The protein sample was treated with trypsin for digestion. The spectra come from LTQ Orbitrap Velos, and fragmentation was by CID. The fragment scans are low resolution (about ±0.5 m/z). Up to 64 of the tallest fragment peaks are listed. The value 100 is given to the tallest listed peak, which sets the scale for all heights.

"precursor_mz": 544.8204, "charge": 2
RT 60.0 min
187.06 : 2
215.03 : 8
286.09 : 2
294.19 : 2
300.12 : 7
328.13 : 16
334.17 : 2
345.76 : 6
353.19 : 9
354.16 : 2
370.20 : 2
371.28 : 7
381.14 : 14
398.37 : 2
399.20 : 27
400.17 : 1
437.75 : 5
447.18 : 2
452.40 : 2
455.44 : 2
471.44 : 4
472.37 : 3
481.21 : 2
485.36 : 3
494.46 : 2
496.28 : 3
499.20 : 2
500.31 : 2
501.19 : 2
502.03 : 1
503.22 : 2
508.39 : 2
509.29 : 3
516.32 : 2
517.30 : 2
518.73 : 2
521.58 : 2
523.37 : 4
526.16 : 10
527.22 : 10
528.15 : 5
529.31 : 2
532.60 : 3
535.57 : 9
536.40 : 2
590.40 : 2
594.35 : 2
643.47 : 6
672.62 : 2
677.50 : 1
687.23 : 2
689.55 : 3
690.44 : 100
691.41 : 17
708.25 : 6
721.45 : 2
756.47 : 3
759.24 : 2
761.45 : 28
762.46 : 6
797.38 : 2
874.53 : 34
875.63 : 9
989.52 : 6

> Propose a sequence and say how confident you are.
{"VDLAPVLSFK": 0.99}

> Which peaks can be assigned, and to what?
690.44 → y(6)
874.53 → y(8)
761.45 → y(7)
399.20 → b(4)
691.41 → y(6) iso1
328.13 → b(3)
381.14 → y(3) or b(4)-H2O
875.63 → y(8) iso1
535.57 → parent-H2O 2+
215.03 → b(2)
371.28 → a(4)
300.12 → a(3)
989.52 → y(9)
762.46 → y(7) iso1
345.76 → y(6) 2+
708.25 → b(7)
437.75 → y(8) 2+
496.28 → b(5)
187.06 → a(2)
294.19 → y(2)
400.17 → b(4) iso1

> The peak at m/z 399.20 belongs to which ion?
m/z 399.20 corresponds to b(4), i.e. the first 4 residues (VDLA), charge 1+.

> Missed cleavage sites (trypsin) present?
Missed sites: 0.

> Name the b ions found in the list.
b2, b3, b4, b5 and b7.

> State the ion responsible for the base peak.
The ion observed at m/z 690.44 is y(6). It represents the last 6 residues (PVLSFK), charge 1+.